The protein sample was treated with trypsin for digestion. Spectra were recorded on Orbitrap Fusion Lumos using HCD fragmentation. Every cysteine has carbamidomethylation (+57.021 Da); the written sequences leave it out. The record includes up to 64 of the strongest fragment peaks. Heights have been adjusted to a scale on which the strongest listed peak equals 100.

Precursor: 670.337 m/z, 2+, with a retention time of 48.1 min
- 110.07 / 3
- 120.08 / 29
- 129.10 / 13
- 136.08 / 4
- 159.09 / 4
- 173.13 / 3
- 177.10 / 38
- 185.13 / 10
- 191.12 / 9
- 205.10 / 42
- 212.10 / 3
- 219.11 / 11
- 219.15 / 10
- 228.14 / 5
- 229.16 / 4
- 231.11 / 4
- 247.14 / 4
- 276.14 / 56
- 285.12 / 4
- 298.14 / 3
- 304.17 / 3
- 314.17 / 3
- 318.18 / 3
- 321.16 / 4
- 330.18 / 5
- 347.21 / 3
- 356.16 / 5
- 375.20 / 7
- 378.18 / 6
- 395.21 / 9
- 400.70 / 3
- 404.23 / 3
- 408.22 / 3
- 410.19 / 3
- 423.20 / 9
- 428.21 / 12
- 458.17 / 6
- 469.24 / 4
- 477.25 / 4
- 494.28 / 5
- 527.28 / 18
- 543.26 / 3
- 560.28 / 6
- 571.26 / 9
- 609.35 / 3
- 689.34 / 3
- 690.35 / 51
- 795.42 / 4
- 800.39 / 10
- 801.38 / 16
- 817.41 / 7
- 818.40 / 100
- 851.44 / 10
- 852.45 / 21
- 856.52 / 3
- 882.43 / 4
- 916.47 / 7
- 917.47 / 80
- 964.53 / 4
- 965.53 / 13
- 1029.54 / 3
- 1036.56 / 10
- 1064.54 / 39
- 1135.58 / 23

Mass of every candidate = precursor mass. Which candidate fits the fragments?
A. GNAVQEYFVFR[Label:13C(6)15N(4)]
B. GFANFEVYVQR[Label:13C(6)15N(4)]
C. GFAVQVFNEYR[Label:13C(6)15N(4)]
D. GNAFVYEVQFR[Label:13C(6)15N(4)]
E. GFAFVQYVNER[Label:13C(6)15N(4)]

Best fit: E
Count the b and y ions that match: 1 for A, 5 for B, 6 for C, 2 for D and 12 for E.

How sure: 99%
Peak labels:
y(1): 185.13
y(2): 314.17
y(3): 428.21
y(4): 527.28
y(5): 690.35
y(6): 818.40
y(7): 917.47
y(8): 1064.54
y(9): 1135.58
b(2): 205.10
b(3): 276.14
b(4): 423.20
y(6)-H2O: 800.39
y(6)-NH3: 801.38
y(6)-H2O²⁺: 400.70
a(2): 177.10
a(4): 395.21
int FA-CO: 191.12
int FA: 219.11
int FV-CO: 219.15
int VQ: 228.14
int FV: 247.14
int AFV: 318.18
int FVQ: 375.20
Imm-F: 120.08
Imm-Y: 136.08